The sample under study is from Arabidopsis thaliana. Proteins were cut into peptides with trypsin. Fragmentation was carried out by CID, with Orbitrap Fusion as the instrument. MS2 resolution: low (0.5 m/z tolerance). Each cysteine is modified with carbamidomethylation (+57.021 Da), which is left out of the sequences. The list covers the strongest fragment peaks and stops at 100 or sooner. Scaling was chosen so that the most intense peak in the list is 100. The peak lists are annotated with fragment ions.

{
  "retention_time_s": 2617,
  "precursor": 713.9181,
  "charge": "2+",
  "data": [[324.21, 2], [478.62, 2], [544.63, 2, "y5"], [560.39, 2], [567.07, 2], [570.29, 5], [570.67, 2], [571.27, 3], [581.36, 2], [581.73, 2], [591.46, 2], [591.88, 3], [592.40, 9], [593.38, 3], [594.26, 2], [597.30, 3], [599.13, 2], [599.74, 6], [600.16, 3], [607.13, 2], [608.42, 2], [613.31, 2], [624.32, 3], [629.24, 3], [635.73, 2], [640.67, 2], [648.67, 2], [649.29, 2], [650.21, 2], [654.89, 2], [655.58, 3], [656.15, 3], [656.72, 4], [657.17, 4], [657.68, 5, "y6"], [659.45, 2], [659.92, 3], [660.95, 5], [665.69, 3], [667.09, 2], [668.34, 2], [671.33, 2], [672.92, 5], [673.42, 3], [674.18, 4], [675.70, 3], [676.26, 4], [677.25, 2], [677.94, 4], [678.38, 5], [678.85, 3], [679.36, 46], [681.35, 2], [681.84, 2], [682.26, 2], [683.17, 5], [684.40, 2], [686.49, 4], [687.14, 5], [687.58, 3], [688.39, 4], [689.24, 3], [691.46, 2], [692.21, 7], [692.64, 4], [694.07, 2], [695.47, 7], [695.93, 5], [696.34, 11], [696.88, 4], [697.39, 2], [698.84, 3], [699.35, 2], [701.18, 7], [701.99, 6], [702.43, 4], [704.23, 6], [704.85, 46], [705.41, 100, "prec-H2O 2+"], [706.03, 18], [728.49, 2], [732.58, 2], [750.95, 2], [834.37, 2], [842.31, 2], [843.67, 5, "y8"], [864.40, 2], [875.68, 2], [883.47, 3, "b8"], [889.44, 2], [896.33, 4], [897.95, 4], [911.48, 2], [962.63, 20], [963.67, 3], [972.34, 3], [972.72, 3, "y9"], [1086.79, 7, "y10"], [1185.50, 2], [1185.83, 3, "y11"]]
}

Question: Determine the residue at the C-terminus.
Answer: Lysine (K)

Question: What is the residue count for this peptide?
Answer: It has 13 residues.

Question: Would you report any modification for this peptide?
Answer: Nope.

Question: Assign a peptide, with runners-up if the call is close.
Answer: QLVNEDAIIKGVK [confident, 99%]

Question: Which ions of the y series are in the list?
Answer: y5, y6, y8, y9, y10 and y11.

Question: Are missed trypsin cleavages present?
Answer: Missed sites: 1, after K10.

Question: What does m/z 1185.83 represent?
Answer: The signal at m/z 1185.83 is annotated y11: the last 11 residues (VNEDAIIKGVK), charge 1+.